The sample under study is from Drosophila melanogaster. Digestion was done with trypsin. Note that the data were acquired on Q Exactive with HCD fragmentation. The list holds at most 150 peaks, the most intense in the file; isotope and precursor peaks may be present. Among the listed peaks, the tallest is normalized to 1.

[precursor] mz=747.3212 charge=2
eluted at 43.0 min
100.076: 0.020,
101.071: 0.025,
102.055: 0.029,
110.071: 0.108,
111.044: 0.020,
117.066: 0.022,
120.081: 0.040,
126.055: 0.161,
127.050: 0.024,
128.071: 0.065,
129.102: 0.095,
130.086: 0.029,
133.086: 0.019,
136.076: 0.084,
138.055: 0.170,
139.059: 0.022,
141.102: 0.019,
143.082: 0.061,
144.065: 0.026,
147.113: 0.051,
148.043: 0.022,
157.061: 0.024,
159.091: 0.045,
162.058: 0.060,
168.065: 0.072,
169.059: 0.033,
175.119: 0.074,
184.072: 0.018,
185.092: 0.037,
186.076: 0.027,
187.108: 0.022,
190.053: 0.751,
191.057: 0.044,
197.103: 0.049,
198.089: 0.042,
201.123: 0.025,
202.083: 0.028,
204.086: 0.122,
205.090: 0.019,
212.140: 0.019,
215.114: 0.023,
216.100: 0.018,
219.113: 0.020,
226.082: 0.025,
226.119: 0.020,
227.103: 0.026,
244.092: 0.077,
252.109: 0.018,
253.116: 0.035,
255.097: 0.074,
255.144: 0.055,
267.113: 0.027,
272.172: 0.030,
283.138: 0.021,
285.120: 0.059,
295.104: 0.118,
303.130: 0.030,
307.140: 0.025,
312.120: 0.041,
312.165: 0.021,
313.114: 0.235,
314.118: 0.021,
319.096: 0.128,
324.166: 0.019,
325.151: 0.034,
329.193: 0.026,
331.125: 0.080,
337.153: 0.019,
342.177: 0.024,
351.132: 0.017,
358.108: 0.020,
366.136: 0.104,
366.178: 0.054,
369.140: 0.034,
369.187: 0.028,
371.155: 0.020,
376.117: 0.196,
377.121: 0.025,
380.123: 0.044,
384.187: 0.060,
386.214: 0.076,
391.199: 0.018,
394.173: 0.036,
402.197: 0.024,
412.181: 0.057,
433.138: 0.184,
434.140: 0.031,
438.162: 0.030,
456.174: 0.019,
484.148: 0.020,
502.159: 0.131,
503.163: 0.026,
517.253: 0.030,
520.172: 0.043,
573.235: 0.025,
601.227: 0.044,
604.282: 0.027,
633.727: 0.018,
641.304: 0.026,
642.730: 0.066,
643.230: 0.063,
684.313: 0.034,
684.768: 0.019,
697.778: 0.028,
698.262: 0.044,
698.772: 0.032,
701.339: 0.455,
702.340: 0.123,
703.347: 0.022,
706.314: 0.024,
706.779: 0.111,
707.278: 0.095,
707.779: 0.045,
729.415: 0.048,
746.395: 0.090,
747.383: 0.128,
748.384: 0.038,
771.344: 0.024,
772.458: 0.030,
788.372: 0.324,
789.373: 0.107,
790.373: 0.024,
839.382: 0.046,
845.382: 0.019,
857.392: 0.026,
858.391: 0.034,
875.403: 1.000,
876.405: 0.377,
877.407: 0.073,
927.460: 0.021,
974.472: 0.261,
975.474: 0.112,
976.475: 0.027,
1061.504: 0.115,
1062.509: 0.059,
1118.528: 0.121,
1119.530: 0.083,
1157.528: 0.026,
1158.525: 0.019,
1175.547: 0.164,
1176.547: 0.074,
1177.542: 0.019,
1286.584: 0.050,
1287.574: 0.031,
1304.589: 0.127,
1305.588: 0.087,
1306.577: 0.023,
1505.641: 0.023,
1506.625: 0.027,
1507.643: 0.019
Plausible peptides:
#1 [Acetyl]-M[Oxidation]EGGSVSSPSMGGPR 0.99
Bond coverage: 14 of 14
Protein: RH13835p (Dmel\CG5746, Q8IGI0)
Species: Drosophila melanogaster
Residues the ladder does not order: none
Peak labels: 102.055 imm(E), 162.058 a1, 175.119 y1, 184.072 int(GGS-18), 185.092 int(SP), 187.108 int(SV), 190.053 b1, 191.057 b1 M+1, 202.083 int(GGS), 226.082 int(EGG-18), 244.092 int(EGG), 255.097 b2-64, 255.144 y2-17, 272.172 y2, 312.120 b3-64, 312.165 y3-17, 319.096 b2, 329.193 y3, 331.125 int(EGGS), 358.108 b3-18, 369.140 b4-64, 369.187 y4-17, 376.117 b3, 377.121 b3 M+1, 386.214 y4, 433.138 b4, 434.140 b4 M+1, 456.174 b5-64, 502.159 b5-18, 503.163 b5-18 M+1, 517.253 y5, 520.172 b5, 601.227 b6-18, 604.282 y6, 684.313 y7-17, 701.339 y7, 702.340 y7 M+1, 703.347 y7 M+2, 771.344 y8-17, 788.372 y8, 789.373 y8 M+1, 790.373 y8 M+2, 857.392 y9-18, 875.403 y9, 876.405 y9 M+1, 877.407 y9 M+2, 974.472 y10, 975.474 y10 M+1, 976.475 y10 M+2, 1061.504 y11, 1062.509 y11 M+1, 1118.528 y12, 1119.530 y12 M+1, 1157.528 y13-18, 1158.525 y13-18 M+1, 1175.547 y13, 1176.547 y13 M+1, 1177.542 y13 M+2, 1286.584 y14-18, 1304.589 y14, 1305.588 y14 M+1